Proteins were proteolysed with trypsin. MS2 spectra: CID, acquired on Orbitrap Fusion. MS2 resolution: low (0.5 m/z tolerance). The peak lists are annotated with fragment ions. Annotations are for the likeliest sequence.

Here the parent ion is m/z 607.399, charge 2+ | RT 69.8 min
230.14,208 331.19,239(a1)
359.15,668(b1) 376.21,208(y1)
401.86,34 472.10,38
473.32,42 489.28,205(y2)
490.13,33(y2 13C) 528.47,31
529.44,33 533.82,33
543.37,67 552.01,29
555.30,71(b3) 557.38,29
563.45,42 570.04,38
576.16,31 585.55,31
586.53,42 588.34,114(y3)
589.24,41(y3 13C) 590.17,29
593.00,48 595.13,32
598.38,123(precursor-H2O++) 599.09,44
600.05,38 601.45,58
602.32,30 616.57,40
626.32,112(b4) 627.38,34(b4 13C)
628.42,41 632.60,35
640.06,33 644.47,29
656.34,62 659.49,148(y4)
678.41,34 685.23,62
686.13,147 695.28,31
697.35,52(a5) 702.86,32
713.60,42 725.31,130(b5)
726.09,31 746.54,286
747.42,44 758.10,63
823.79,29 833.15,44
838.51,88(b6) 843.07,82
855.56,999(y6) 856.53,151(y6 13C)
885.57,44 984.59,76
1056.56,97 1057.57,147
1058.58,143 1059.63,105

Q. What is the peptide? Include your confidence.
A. (+229.16)-EPVAVLK(+229.16)
Assignment confidence: 0.99
Competing matches: -

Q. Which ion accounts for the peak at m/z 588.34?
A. The peak at m/z 588.34 comes from y3, that is, the last 3 residues (VLK), charge 1+.

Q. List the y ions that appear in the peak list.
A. y1, y2, y3, y4 and y6.

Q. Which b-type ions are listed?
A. b1, b3, b4, b5 and b6.